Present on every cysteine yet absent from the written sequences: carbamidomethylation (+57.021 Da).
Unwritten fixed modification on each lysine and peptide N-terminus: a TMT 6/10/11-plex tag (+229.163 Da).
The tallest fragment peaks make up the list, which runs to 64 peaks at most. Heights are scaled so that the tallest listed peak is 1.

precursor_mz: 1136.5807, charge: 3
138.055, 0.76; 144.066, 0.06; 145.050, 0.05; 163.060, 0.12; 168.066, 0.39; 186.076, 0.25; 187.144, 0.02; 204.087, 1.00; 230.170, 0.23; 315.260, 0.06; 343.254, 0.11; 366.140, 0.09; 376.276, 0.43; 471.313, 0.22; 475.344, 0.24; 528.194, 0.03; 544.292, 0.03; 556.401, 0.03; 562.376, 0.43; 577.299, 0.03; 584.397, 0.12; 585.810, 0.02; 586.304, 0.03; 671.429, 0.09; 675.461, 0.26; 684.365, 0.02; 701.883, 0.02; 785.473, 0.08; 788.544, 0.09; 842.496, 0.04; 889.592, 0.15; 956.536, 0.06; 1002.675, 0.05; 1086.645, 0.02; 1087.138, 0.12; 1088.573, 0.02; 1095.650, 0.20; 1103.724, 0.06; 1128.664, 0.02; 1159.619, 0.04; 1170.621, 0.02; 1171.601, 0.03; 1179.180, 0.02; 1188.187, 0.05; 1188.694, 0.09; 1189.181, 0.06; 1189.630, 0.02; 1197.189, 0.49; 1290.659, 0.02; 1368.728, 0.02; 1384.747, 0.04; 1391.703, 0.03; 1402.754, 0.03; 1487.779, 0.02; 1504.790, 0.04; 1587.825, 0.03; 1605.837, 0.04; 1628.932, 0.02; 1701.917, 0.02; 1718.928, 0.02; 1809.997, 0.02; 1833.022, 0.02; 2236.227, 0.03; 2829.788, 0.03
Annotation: y1 (376.28), y2 (475.34), y3 (562.38), y4 (675.46), y5 (788.54), y6 (889.59), y7 (1002.68), y8 (1103.72), b1 (343.25), b2 (471.31), b3 (584.40), b4 (671.43), b5 (785.47), b6 (842.50), b7 (956.54), b11 (1402.75), b13 (1628.93), b9-H2O (1170.62), b9-NH3 (1171.60), b11-H2O (1384.75), a1 (315.26), a3 (556.40), ox HexNAc fragment (138.06), ox HexNAc fragment (144.07), ox HexNAc-2H2O (168.07), ox HexNAc-H2O (186.08), ox HexNAc (204.09), ox HexHexNAc (366.14), ox Hex2HexNAc (528.19), Y0++ (1095.65), Y1++ (1197.19), cleaved tag (230.17)
Possible peptides:
1) LQLSNGN(+1216.42)MTLTLLSVK picked at isotope +1 [high, 90%]
PTMs: an N-glycan of composition HexNAc2Hex5 on N7 | Chemical formula: C137[13C]8H250N24[15N]2O63S | Backbone bonds with an ion: 15 of 15 | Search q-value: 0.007 | Protein match: Cell adhesion molecule CEACAM6 (CEACAM6, P40199) | Neutral mass: 3406.720 Da (M+1 peak) | Residues the ladder does not order: none

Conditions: The biological material was derived from Homo sapiens. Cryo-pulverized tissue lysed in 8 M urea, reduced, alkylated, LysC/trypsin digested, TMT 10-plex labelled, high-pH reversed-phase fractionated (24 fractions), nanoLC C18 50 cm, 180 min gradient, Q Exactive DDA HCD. Recorded for this sample: material: lung tissue; clinical group: never-smoker lung adenocarcinoma without EGFR or ALK alteration; extract: tryptic peptides, high-pH reversed-phase fraction, global proteome; fraction: 23. The protease used was trypsin. Acquisition details: instrument Q Exactive, fragmentation HCD.